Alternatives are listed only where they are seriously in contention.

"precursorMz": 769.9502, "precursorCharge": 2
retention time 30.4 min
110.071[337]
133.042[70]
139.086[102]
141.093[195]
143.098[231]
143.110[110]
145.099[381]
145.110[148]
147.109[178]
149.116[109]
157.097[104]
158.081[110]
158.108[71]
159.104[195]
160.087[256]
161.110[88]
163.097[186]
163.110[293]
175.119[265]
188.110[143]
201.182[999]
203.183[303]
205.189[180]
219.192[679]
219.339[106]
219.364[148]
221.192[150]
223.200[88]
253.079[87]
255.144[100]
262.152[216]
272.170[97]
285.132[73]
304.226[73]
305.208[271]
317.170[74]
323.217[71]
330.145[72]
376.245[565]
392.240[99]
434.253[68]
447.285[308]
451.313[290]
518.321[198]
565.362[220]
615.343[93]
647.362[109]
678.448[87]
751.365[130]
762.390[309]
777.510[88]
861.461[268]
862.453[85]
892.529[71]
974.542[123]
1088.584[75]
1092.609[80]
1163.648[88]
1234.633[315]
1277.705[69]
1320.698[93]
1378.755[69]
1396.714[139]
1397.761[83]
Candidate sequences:
* [iTRAQ8plex]-AAAEDVINK[iTRAQ8plex] 99%
Modified residues: an iTRAQ 8-plex tag on the N-terminus and an iTRAQ 8-plex tag on K9
Molecular formula: C53[13C]14H115N17[15N]2O21
Monoisotopic mass: 1537.8925 Da
Intensity explained: 25%
Backbone bonds with an ion: 8 of 8
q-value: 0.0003
Organism: Penaeus vannamei
Interpreted peaks: 376.245 is b1; 447.285 is b2; 451.313 is y1; 518.321 is b3; 565.362 is y2; 647.362 is b4; 678.448 is y3; 762.390 is b5; 777.510 is y4; 861.461 is b6; 892.529 is y5; 974.542 is b7; 1088.584 is b8; 1092.609 is y7; 1163.648 is y8

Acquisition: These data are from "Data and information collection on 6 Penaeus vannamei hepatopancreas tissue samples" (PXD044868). The biological source of the sample is Penaeus vannamei. Experimental condition: material: hepatopancreas; treatment: white spot syndrome virus infection; time: 12 h post infection. Cleavage enzyme: trypsin. Instrument used: Q Exactive HF.